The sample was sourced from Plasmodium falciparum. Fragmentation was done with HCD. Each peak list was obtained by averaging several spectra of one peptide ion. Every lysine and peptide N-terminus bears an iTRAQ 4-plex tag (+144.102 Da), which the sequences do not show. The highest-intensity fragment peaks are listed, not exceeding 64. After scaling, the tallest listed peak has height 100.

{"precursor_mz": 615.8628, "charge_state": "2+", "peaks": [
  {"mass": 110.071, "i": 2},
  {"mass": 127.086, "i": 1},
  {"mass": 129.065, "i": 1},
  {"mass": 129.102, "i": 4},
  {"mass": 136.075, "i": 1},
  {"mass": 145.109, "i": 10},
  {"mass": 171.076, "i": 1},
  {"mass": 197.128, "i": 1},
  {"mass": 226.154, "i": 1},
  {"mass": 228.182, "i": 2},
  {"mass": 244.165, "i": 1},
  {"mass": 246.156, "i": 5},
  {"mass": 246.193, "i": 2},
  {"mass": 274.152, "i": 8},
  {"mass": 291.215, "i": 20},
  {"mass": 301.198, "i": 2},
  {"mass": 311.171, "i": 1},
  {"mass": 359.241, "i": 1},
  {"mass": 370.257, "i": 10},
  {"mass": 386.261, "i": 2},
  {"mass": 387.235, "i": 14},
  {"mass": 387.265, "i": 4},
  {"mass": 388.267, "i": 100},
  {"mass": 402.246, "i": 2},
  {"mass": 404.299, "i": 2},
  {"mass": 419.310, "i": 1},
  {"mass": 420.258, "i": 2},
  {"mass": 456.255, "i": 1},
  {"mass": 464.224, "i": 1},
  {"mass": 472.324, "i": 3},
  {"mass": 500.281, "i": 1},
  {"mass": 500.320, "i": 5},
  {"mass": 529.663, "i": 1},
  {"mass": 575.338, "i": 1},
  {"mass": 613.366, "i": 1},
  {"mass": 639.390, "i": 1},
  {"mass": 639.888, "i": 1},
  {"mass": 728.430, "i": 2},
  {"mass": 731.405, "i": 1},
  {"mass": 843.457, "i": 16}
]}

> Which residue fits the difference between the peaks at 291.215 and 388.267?
Gap 97.052: proline (P), residue mass 97.053.

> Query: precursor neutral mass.
1229.711 Da, obtained as 2 × (m/z − 1.00728).

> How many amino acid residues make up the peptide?
A total of 8 residues.

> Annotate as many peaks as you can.
y1 +K (291.215), y2 +P (388.267), y5 +DLD (731.405), b1 +E (274.152), b2 +I (387.235), b3 +I (500.320), b5 +DL (728.430), b6 +D (843.457), y2-H2O (370.257), a1 (246.156), a2 (359.241), a3 (472.324), whole tag (145.109)

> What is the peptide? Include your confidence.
{"EIIDLDPK": 0.99}

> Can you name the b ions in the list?
b1, b2, b3, b5 and b6.

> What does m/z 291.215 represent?
m/z 291.215: y1, the last residue (K), charge 1+.